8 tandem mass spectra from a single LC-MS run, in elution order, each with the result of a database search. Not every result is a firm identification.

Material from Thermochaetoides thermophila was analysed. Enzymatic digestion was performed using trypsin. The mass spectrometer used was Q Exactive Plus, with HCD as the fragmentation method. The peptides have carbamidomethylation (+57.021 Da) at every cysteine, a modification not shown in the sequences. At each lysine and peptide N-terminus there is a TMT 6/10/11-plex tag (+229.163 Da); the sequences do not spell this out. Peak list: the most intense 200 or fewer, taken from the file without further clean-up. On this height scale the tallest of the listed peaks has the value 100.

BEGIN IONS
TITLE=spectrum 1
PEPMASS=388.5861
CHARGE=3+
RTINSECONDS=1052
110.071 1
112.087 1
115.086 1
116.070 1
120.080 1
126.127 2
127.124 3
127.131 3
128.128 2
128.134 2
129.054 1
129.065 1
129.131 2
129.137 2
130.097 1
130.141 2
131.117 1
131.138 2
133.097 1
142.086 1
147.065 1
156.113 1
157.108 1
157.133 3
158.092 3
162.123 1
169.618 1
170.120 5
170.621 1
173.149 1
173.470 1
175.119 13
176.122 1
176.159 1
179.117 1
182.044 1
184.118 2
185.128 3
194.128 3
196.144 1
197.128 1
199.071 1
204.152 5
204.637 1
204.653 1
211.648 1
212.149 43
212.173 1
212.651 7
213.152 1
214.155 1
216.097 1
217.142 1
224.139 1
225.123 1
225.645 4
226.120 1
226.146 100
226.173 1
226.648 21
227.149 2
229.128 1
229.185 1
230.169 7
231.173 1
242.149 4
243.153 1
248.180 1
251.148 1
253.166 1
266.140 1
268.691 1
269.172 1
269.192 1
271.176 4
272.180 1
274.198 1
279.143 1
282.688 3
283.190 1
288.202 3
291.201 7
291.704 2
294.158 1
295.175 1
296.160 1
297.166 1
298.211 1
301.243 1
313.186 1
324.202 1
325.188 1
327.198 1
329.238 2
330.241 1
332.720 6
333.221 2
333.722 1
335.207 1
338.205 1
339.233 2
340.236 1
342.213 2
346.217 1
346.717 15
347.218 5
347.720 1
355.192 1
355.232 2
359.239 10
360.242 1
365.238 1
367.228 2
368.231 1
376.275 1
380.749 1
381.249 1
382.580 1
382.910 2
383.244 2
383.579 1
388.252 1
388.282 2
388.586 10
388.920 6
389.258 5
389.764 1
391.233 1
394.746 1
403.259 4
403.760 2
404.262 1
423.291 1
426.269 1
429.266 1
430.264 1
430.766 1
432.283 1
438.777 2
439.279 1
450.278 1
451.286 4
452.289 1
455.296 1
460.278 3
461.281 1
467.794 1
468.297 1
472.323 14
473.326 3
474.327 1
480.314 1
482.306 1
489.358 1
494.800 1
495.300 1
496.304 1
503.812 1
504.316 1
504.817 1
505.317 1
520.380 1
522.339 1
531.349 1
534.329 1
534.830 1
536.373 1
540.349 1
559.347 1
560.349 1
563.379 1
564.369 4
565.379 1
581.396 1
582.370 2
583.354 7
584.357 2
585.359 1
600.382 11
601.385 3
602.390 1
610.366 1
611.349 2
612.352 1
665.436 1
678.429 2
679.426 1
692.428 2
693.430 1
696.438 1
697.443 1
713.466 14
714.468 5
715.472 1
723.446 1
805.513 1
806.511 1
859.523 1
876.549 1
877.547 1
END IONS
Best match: unidentified

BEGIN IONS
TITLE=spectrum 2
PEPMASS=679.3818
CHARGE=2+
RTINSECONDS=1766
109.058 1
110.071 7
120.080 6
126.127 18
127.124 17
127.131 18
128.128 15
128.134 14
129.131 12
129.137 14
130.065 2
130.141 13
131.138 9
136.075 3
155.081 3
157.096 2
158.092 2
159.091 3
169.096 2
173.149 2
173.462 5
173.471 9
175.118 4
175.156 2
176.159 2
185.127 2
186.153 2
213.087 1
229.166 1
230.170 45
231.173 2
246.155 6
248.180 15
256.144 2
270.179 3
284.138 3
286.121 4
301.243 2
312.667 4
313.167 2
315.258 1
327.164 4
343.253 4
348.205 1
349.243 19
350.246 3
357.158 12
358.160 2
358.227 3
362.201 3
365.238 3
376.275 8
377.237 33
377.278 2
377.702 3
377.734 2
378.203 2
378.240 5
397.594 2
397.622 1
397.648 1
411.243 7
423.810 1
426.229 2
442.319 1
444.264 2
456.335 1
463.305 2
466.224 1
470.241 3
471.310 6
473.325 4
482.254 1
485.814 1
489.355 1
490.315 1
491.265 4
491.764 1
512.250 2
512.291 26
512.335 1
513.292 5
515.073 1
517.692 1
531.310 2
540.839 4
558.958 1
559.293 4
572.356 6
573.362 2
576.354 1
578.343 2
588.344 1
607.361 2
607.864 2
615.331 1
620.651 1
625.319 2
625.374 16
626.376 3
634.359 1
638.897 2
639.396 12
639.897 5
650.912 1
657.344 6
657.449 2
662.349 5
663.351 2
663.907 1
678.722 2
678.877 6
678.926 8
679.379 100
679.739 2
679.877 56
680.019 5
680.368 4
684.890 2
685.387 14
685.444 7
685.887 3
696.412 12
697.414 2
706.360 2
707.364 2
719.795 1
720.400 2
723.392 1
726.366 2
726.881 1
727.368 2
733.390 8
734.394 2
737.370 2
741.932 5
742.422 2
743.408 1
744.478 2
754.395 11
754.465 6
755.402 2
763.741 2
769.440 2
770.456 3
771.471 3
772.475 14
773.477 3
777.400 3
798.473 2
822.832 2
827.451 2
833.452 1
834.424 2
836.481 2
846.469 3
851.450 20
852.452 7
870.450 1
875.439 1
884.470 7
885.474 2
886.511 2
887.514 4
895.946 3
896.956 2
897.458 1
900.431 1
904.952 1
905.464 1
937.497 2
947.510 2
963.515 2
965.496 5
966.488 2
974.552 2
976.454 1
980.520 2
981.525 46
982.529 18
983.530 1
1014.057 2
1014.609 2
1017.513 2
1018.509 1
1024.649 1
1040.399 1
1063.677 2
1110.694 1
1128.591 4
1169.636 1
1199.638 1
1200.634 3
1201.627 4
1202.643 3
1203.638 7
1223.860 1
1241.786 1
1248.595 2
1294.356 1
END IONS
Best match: no peptide assigned

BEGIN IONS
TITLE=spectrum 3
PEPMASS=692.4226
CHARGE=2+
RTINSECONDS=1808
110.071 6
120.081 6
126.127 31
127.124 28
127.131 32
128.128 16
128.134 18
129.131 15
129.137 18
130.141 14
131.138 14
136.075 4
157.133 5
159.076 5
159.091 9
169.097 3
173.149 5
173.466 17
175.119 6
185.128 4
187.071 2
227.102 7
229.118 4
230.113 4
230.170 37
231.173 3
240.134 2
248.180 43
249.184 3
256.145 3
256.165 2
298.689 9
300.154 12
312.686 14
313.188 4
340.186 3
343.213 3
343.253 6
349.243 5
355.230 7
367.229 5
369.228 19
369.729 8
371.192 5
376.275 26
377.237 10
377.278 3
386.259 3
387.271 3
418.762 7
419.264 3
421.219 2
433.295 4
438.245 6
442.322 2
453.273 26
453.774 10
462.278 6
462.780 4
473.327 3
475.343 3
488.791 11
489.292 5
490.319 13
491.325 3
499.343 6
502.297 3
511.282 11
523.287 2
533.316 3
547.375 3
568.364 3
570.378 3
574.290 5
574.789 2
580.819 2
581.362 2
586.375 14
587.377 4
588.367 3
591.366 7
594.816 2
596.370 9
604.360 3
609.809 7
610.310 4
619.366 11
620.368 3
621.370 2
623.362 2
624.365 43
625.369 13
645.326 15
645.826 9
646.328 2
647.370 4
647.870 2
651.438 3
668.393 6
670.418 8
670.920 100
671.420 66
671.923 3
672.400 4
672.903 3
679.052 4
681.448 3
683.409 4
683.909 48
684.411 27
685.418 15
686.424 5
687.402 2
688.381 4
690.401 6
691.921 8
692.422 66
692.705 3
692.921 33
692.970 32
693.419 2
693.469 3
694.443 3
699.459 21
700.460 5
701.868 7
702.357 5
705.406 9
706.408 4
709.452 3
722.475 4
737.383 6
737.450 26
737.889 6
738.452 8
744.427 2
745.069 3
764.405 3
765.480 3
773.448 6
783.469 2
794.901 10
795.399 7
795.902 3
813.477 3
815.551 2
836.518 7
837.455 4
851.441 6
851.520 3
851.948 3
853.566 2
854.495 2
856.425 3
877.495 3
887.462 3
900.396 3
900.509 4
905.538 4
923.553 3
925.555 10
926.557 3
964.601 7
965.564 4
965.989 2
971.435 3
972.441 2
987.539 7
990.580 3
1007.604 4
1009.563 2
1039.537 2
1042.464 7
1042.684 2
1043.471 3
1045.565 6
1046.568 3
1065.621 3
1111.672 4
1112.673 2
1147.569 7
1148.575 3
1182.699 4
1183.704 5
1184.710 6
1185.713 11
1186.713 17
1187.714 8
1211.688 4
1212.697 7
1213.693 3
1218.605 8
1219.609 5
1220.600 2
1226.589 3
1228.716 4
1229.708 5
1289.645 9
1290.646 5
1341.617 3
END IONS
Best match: not identified

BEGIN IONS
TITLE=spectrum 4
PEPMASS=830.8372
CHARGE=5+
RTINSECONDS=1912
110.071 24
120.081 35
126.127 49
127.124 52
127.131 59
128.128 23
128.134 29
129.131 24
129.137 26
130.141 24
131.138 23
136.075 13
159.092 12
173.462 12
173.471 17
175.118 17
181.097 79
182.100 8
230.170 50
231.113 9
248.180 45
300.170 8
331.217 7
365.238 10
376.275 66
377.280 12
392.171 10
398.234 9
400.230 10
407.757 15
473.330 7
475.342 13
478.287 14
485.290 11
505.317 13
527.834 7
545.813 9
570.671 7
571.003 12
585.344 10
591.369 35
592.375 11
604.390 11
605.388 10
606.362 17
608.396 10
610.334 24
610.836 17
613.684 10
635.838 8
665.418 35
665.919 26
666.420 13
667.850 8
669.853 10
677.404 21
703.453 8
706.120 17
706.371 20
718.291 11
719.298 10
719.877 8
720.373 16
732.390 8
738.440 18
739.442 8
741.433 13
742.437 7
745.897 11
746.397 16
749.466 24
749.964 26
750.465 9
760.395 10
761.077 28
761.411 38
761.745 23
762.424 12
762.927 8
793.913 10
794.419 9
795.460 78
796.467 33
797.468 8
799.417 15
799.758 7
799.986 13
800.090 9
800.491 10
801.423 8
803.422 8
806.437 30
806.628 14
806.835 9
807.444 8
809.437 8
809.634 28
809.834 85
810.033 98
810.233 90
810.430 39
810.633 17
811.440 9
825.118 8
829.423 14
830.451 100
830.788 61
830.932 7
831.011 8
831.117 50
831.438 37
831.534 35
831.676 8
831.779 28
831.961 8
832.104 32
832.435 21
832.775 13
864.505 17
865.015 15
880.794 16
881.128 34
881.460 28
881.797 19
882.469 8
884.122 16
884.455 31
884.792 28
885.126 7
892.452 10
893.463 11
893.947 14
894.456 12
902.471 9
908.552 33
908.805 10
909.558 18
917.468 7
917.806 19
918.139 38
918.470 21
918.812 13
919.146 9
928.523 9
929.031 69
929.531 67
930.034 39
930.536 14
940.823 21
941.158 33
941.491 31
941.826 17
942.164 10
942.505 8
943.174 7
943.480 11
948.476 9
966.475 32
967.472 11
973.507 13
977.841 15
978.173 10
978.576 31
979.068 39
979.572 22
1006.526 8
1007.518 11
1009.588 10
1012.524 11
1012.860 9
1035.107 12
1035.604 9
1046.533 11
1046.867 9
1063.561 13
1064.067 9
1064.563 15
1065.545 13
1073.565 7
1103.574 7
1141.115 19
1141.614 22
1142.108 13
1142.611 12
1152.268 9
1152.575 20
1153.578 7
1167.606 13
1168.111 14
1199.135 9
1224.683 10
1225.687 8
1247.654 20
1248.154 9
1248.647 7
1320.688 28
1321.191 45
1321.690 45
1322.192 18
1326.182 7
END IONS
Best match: no reliable match

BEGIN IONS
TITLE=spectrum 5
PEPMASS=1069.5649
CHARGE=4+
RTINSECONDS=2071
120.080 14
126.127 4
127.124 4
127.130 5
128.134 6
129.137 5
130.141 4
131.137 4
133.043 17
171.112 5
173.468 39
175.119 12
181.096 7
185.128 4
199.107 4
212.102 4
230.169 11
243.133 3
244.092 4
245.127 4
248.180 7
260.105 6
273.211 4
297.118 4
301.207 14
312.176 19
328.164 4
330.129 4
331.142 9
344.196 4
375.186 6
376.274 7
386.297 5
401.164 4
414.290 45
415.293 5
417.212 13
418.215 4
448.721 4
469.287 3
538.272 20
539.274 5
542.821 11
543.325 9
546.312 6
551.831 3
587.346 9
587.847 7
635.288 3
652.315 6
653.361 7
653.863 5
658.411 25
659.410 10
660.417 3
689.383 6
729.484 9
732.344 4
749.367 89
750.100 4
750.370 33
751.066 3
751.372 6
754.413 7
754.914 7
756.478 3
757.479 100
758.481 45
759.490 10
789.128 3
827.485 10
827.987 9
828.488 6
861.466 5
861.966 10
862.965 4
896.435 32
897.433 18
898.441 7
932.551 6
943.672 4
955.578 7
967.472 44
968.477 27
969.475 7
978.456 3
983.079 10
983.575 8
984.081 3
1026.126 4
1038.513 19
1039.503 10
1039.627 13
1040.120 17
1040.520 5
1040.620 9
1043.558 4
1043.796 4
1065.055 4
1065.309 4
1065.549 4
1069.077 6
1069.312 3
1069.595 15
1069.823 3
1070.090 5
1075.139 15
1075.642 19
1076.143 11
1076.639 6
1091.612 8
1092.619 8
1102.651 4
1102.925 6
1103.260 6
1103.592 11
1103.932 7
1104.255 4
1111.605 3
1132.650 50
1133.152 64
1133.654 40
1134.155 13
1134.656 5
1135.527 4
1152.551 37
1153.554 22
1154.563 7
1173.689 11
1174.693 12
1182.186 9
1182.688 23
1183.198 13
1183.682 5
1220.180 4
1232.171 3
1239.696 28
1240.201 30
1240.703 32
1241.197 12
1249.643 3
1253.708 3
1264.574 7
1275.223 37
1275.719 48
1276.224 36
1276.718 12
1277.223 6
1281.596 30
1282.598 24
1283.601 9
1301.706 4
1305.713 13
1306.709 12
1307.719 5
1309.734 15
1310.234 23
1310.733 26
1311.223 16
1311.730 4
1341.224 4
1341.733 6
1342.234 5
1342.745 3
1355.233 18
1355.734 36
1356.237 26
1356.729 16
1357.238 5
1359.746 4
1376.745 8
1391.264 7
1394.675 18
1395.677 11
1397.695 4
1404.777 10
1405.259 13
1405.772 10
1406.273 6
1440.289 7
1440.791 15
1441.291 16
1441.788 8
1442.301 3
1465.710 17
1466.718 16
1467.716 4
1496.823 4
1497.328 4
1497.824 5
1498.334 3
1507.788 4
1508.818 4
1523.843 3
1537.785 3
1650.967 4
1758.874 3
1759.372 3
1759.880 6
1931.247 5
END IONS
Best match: unknown
Several fragments fit a peptide of similar m/z: ALPFVPTFAPNIRPLTIADVDACVALENAAFPNPEHR, 4+, precursor 1069.06. Ions: 175.12: y1, 312.18: y2, 414.29: b2, 538.27: y4, 652.32: y5, 658.41: b4, 749.37: y6, 757.48: b5, 896.44: y7, 955.58: b7, 967.47: y8, 1038.51: y9, 1102.65: b8, 1152.55: y10, 1173.69: b9, 1281.60: y11, 1394.68: y12, 1465.71: y13

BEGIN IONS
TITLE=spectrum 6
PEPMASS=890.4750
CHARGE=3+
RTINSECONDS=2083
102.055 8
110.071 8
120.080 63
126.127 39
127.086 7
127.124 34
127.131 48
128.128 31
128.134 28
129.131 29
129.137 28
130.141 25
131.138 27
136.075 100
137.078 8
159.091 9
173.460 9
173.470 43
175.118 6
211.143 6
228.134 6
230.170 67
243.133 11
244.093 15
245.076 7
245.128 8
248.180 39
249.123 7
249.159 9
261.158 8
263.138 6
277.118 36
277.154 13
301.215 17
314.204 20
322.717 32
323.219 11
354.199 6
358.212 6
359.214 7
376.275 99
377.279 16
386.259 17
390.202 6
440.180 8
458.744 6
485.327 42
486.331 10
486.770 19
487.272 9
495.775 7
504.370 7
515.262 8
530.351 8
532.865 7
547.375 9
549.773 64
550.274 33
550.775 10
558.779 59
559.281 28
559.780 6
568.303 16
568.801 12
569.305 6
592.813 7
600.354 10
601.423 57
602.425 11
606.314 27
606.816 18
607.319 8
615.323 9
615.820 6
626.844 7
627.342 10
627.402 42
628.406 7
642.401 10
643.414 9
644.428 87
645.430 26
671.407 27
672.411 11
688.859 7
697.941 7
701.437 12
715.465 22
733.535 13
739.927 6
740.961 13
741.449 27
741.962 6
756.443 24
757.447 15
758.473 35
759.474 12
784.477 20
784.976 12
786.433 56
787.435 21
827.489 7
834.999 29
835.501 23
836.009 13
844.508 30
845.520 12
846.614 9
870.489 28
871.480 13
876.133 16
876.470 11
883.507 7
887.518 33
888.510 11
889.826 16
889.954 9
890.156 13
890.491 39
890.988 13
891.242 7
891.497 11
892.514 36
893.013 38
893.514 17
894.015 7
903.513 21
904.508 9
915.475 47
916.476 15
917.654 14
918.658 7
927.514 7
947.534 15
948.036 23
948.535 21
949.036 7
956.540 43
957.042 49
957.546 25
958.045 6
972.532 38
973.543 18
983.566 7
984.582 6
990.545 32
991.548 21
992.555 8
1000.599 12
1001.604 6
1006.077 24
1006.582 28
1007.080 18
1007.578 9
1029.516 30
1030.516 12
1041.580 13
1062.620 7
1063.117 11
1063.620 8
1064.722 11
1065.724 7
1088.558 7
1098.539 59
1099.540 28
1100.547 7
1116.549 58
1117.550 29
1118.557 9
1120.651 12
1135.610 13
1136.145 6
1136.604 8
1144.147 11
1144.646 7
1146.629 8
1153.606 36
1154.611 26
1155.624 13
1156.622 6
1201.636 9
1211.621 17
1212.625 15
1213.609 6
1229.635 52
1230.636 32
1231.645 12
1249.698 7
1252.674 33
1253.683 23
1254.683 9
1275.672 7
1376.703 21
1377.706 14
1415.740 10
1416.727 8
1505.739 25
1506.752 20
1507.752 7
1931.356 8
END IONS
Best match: unidentified

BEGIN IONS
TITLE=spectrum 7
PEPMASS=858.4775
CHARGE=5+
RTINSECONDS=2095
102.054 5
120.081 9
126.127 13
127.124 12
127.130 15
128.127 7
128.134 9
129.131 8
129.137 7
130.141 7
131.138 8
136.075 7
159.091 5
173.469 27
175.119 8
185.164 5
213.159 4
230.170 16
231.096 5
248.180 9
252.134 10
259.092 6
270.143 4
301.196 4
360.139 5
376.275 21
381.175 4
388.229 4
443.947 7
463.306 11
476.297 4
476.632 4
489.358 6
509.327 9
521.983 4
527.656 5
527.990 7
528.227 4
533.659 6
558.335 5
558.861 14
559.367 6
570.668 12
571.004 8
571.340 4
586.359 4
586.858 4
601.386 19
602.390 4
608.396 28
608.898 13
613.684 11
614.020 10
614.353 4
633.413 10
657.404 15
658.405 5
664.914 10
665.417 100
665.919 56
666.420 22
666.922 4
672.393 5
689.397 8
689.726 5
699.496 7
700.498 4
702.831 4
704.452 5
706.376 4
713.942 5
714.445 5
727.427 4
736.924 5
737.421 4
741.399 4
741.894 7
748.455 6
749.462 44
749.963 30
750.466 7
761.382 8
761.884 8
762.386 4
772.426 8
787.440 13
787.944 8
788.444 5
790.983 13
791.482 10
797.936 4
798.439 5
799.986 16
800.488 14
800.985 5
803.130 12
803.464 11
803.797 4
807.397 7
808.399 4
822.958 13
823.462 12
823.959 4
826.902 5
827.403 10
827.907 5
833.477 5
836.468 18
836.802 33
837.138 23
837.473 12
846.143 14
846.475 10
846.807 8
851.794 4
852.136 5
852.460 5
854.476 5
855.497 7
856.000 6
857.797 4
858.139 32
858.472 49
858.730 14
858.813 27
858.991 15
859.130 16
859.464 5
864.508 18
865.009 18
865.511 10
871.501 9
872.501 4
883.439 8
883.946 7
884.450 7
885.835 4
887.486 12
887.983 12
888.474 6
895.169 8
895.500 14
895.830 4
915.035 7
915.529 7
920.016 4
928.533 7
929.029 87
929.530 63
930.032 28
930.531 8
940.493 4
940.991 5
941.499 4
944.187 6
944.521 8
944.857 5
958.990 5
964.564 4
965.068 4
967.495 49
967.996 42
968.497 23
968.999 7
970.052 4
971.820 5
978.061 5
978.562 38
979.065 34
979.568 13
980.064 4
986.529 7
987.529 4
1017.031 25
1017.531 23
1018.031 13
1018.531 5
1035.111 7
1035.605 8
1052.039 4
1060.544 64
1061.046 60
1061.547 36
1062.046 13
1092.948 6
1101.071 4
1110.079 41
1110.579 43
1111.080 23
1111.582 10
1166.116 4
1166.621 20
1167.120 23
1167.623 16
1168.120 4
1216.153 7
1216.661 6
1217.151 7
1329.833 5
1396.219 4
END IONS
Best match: no peptide assigned

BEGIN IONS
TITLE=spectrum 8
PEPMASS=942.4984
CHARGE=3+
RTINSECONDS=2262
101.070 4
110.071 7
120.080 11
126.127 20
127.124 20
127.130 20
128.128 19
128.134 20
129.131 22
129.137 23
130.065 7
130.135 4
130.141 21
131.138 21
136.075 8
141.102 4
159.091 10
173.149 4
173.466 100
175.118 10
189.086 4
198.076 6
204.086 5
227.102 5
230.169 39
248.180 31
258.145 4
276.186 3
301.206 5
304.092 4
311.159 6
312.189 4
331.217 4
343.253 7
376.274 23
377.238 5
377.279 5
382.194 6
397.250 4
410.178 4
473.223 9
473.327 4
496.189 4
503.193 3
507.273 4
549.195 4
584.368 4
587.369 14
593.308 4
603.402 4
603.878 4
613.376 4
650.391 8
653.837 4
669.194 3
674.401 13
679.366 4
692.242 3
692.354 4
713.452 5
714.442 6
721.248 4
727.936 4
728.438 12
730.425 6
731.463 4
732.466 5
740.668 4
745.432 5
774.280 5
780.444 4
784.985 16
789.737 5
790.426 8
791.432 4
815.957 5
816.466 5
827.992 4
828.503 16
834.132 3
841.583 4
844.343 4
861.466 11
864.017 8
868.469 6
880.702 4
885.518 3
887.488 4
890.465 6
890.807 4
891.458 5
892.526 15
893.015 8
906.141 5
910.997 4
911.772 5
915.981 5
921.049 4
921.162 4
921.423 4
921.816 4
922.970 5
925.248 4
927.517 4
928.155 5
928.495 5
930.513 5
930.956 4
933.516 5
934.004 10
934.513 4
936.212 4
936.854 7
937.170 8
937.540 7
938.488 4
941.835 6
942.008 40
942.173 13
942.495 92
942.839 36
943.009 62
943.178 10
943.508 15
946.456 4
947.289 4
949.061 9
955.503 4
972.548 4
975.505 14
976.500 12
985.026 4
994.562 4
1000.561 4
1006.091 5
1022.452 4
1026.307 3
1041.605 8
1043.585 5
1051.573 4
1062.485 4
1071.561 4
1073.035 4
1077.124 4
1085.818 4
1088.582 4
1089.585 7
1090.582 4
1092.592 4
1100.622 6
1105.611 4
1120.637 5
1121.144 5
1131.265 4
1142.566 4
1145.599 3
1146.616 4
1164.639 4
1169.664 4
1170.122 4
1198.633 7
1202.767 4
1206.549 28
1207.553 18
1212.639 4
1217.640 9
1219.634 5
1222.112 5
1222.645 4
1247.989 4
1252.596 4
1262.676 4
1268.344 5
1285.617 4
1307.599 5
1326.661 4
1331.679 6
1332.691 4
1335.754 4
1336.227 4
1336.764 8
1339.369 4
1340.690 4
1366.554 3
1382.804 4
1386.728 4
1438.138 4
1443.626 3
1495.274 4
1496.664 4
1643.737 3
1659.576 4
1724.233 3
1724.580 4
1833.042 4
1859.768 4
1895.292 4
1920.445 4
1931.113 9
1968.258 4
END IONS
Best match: not identified